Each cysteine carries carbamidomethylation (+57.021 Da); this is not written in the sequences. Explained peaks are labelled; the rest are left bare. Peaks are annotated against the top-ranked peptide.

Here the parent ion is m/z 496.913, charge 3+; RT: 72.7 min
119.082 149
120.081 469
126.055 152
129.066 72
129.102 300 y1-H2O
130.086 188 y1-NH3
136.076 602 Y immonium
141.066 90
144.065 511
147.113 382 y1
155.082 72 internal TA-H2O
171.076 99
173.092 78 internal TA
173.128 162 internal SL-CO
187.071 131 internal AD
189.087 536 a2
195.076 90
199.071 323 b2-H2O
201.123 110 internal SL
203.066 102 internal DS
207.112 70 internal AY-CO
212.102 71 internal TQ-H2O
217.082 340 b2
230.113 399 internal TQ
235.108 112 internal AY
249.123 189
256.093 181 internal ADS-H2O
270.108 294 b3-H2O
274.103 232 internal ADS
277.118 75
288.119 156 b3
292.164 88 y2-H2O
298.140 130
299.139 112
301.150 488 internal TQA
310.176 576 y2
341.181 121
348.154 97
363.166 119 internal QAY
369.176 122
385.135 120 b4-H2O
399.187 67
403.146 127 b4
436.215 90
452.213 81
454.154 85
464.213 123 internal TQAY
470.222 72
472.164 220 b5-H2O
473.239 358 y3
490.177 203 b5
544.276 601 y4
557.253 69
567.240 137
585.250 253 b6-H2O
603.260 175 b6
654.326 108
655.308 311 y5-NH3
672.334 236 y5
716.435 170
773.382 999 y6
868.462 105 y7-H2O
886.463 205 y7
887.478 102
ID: DTADSLITQAYYK
Confidence in the match: very strong
Stretches of unproven order: D1-T2

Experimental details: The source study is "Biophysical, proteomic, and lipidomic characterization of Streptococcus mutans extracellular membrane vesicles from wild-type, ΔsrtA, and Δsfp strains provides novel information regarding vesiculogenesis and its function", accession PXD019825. The analysed material came from Streptococcus mutans serotype C. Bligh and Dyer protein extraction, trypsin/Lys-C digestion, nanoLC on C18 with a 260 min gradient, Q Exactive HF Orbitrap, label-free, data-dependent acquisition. The sample: material: cytoplasmic membrane; medium: Terleckyj defined medium; genotype: srtA deletion. The proteins had been digested by trypsin. Recorded on Q Exactive HF.